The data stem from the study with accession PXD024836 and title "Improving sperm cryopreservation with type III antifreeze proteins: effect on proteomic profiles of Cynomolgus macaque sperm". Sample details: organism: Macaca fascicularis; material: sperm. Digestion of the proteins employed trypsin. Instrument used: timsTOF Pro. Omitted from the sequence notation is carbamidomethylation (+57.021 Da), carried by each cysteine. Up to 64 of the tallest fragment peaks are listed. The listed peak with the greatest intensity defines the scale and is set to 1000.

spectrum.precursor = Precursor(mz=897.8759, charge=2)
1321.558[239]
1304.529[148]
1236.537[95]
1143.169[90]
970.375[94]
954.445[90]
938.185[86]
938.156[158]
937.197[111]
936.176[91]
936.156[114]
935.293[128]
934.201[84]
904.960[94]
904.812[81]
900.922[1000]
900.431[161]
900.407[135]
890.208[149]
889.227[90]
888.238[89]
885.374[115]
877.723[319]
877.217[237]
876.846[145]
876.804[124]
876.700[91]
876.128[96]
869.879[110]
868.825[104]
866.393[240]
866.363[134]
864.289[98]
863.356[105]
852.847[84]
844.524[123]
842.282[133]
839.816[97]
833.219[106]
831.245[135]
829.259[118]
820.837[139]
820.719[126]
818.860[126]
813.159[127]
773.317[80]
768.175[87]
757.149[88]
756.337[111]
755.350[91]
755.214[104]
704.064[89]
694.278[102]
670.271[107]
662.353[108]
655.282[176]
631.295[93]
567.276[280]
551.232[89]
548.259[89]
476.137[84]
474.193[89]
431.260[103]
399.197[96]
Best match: PGSTMGYM(ox)AQSTQYEK (prob. 75%)
Peak annotations: 567.276 y4, 866.393 y7-NH3, 1321.558 y11, 1304.529 y11-NH3, 820.837 y14^2, 694.278 b7, 755.350 y6, 954.445 y8, 474.193 b5, 551.232 y9^2